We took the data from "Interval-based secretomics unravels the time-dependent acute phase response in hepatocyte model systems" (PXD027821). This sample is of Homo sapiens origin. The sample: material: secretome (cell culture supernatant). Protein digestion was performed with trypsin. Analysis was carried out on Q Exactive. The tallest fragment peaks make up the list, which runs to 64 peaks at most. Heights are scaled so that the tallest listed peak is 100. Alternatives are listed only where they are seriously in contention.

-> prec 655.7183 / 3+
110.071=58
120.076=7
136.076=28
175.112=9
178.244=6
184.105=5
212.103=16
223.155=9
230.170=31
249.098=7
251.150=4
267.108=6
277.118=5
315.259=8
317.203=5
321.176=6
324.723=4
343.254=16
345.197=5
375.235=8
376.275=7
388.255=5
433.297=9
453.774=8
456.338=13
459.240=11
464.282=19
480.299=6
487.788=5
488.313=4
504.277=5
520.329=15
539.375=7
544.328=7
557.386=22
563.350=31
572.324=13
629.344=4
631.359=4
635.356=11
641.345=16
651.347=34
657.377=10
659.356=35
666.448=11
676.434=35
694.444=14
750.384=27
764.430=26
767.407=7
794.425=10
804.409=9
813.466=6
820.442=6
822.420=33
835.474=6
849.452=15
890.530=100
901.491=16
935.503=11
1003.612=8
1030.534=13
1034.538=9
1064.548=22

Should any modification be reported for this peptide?
Yes. What should be reported: a TMT 6/10/11-plex tag on the N-terminus and a TMT 6/10/11-plex tag on K14.

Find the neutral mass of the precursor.
Computed: 1964.133 Da. Method: (m/z − 1.00728) × 3.

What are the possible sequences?
#1 [+229.1629]-PHVLVDLLVDDSGK[+229.1629]: 99%

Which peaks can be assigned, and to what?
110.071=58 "imm H"
120.076=7 "?"
136.076=28 "?"
175.112=9 "?"
178.244=6 "?"
184.105=5 "?"
212.103=16 "?"
223.155=9 "?"
230.170=31 "cleaved tag"
249.098=7 "?"
251.150=4 "?"
267.108=6 "?"
277.118=5 "?"
315.259=8 "?"
317.203=5 "?"
321.176=6 "?"
324.723=4 "?"
343.254=16 "?"
345.197=5 "?"
375.235=8 "?"
376.275=7 "y1"
388.255=5 "b5(2+)"
433.297=9 "y2"
453.774=8 "?"
456.338=13 "?"
459.240=11 "?"
464.282=19 "b2"
480.299=6 "?"
487.788=5 "?"
488.313=4 "?"
504.277=5 "?"
520.329=15 "y3"
539.375=7 "?"
544.328=7 "?"
557.386=22 "?"
563.350=31 "b3"
572.324=13 "?"
629.344=4 "?"
631.359=4 "?"
635.356=11 "y4"
641.345=16 "?"
651.347=34 "?"
657.377=10 "?"
659.356=35 "?"
666.448=11 "?"
676.434=35 "b4"
694.444=14 "?"
750.384=27 "y5"
764.430=26 "?"
767.407=7 "?"
794.425=10 "?"
804.409=9 "?"
813.466=6 "?"
820.442=6 "?"
822.420=33 "?"
835.474=6 "?"
849.452=15 "y6"
890.530=100 "b6"
901.491=16 "?"
935.503=11 "?"
1003.612=8 "b7"
1030.534=13 "?"
1034.538=9 "?"
1064.548=22 "?"

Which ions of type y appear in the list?
y1, y2, y3, y4, y5 and y6.

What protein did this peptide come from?
Interferon gamma receptor 1 (IFNGR1, P15260), residues 460 to 473.